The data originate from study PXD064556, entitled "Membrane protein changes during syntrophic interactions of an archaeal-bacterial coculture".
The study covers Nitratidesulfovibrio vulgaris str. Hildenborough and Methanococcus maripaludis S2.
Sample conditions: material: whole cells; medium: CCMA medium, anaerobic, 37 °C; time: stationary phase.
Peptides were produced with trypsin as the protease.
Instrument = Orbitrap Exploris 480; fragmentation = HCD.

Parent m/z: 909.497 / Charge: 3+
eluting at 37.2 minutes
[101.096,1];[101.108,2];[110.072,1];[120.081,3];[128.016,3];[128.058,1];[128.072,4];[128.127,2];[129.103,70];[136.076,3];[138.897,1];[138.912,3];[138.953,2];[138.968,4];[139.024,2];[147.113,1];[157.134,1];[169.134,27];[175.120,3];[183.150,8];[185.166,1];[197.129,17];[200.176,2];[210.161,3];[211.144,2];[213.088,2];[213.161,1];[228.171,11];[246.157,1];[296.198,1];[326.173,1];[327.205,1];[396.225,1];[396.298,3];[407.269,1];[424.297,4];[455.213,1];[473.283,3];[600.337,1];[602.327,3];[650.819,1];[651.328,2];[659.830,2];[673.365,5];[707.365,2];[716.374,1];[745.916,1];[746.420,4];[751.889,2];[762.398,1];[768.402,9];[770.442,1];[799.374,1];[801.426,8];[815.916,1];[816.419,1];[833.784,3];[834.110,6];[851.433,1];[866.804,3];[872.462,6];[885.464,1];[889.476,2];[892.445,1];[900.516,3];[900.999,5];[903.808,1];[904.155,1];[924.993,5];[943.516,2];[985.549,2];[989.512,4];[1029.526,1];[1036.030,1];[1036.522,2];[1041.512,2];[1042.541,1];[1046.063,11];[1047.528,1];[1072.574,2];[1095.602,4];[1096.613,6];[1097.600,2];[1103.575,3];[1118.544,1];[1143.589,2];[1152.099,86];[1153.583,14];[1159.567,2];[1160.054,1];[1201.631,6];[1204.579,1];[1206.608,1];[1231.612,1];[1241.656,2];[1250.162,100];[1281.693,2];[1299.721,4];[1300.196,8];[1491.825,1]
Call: KVPVPDLEAYRWSLSLAQAEQVAR
P(correct): 0.99
Not ruled out: none close
Formula: C123H196N34O36
Intensity explained: 60%
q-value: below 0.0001
From protein: Phosphoenolpyruvate synthase (DVU_1833, Q72B07)
Location: 376-399
Organism: Nitratidesulfovibrio vulgaris
Order not fixed by the main ion series: Y10-L14, Q21-V22
Ions assigned: y1 = 175.120; y2 = 246.157; y4 = 473.283; y5 = 602.327; y6 = 673.365; y7 = 801.426; y8 = 872.462; y9 = 985.549; y10 = 1072.574; y15 2+ = 889.476; y16 2+ = 924.993; y17 2+ = 989.512; y18 2+ = 1046.063; y19 2+ = 1103.575; y20 2+ = 1152.099; y21 2+ = 1201.631; y22 2+ = 1250.162; y23 3+ = 866.804; b2 = 228.171; b4 = 424.297; y20-NH3 2+ = 1143.589; y22-NH3 2+ = 1241.656; b2-H2O = 210.161; b2-NH3 = 211.144; b4-NH3 = 407.269; b13-H2O 2+ = 762.398; a1 = 101.108; a2 = 200.176; a4 = 396.298; int. VP-CO = 169.134; int. VP = 197.129; int. PD = 213.088; int. VPV = 296.198; int. PDL = 326.173; int. PDLE = 455.213; imm Y = 136.076
Further peaks fit a co-eluting peptide: VLNPLGQPIDGLGPLDAK [z=2] - y1 = 147.113; b2 = 213.161; b3 = 327.205; y6 = 600.337; y8 = 770.442; y11 = 1095.602